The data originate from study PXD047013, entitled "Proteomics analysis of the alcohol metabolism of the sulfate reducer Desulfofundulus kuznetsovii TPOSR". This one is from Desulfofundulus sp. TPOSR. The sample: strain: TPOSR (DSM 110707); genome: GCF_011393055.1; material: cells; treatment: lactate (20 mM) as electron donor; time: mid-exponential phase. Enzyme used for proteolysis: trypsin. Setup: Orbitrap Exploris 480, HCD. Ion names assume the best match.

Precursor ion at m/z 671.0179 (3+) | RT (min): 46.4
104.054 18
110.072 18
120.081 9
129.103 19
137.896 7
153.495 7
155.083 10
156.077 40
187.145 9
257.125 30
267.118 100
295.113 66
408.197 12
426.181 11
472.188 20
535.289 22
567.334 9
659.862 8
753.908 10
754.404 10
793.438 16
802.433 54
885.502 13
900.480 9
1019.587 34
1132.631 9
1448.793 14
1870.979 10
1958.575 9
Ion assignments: y1 = 156.077 | y2 = 257.125 | y8 = 1019.587 | y11²⁺ = 659.862 | y13²⁺ = 753.908 | y14²⁺ = 802.433 | y14³⁺ = 535.289 | b2 = 295.113 | b3 = 408.197 | a2 = 267.118 | int PG = 155.083 | int PGMAD = 472.188 | Imm-M = 104.054 | Imm-H = 110.072 | y13²⁺ iso1 = 754.404
Rank 1: MYLPGMADLPLRWPITH 0.90
Modified residues: none
Elemental formula: C94H143N23O22S2
Theoretical neutral mass: 2010.0219 Da
Precursor error: +4.9 ppm
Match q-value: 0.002
Source protein: Fe-S oxidoreductase (SAMN02745219_00879, A0A1M6DAP5)
Precursor neutral mass: 2010.032 Da
Cleavage: one end was not made by the enzyme
Order not fixed by the main ion series: M1-Y2, G5-M6, A7-L9, P10-I15